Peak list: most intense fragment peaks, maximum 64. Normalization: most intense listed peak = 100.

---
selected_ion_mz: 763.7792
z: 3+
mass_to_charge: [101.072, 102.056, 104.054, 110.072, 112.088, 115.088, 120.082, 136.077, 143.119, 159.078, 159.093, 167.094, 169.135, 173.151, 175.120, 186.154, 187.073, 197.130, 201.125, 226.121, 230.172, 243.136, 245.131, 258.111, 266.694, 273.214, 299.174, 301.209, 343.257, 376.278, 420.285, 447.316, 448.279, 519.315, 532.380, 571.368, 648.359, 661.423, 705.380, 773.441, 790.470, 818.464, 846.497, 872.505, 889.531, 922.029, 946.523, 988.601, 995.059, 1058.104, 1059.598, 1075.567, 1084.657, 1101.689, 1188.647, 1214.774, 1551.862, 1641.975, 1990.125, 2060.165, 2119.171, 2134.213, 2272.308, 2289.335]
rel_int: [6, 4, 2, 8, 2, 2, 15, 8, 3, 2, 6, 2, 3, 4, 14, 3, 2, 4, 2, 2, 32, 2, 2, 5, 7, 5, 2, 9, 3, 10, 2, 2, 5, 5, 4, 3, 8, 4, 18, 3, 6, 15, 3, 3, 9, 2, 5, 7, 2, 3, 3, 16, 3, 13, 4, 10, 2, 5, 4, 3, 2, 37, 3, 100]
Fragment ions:
y(1): 175.12
y(2): 532.38
y(2)++: 266.69
y(3): 661.42
y(4): 790.47
y(5): 889.53
y(6): 988.60
y(7): 1101.69
y(8): 1214.77
y(12): 1641.98
y(15)++: 995.06
b(1): 301.21
b(2): 448.28
b(3): 519.32
b(4): 648.36
b(5): 705.38
b(6): 818.46
b(7): 946.52
b(8): 1075.57
b(9): 1188.65
b(15)++: 1058.10
y(4)-NH3: 773.44
y(5)-NH3: 872.51
y(7)-NH3: 1084.66
a(1): 273.21
a(2): 420.29
prec: 2289.34
int EG-CO: 159.08
int EG: 187.07
int EI: 243.14
int QE: 258.11
int GLQ: 299.17
immonium Q: 101.07
immonium E: 102.06
immonium R-NH3: 112.09
immonium F: 120.08
intact tag: 230.17
Call: (+229.16)-AFAEGLQEILVVEEK(+229.16)R (confidence 0.99)
Theoretical neutral mass: 2288.3146 Da
Mass error: +0.5 ppm
Explained intensity: 74%
Backbone bonds with an ion: 15 of 15
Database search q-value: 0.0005
Organism: Cupriavidus necator
Precursor neutral mass: 2288.316 Da
Order not fixed by the main ion series: none

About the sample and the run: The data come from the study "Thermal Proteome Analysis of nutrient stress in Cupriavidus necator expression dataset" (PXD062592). Biological source: Cupriavidus necator H16. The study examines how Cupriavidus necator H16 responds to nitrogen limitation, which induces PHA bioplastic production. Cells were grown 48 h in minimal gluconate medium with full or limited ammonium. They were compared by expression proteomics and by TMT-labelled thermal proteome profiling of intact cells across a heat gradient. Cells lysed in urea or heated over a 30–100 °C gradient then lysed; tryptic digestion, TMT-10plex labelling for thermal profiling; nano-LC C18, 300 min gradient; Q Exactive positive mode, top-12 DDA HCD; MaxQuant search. Recorded for this sample: strain: H16; material: cells. The digest was prepared with trypsin. Instrument for these spectra: Q Exactive. Where isotope peaks gave a fragment's charge, it was converted to its singly charged m/z.